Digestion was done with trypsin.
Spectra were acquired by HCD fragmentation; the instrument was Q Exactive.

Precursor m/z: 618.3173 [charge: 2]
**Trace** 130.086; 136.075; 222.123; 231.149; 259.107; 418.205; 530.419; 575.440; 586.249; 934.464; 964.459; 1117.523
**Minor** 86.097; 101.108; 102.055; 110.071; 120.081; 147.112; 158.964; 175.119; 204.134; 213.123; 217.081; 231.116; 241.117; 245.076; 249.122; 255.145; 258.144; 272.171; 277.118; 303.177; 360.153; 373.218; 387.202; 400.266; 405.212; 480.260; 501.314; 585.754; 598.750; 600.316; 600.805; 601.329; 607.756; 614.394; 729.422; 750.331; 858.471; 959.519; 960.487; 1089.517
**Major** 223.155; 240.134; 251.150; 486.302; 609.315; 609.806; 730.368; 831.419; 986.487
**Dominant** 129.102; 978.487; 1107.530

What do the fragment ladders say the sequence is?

The precursor at m/z 618.3173 with charge 2+ has a neutral mass of 1234.620 Da.

Reading the y ions from the C-terminus, with water plus a proton (19.018) as the start:
y1 175.119: +156.101 = R
y2 272.171: +97.052 = P
y3 373.218: +101.047 = T
y4 486.302: +113.084 = L/I
y5 601.329: +115.027 = D
y6 730.368: +129.039 = E
y7 831.419: +101.051 = T
y8 978.487: +147.068 = F
y9 1107.530: +129.043 = E
Step from the final y ion to the whole peptide (MH+): 128.10 = K

b ladder as read from the N-terminus, with a proton (1.007) as the base:
b2 258.144: +257.137 = a mass that would fit E + K, or R + T
b3 405.212: +147.068 = F
b 750.331: +345.119 = an open gap
b 964.459: +214.128 = a mass that would fit L/I + T
Step from the last b ion to MH+ less water: 253.16 = a mass that would fit P + R

We match the spectrum to KEFTEDLTPR, calculated mass 1234.619 Da. Note that the steps do not separate L from I.

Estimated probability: 0.99
Identified fragments: 86.097 imm. L/I | 101.108 a1 | 102.055 imm. E | 120.081 imm. F | 175.119 y1 | 217.081 int ED-CO | 240.134 b2-H2O | 241.117 b2-NH3 | 245.076 int ED | 249.122 int FT | 255.145 y2-NH3 | 258.144 b2 | 259.107 int EF-H2O | 272.171 y2 | 277.118 int EF | 373.218 y3 | 387.202 b3-H2O | 405.212 b3 | 486.302 y4 | 601.329 y5 | 609.315 p-H2O++ | 609.806 p-NH3++ | 730.368 y6 | 750.331 b6 | 831.419 y7 | 964.459 b8 | 978.487 y8 | 1089.517 y9-H2O | 1107.530 y9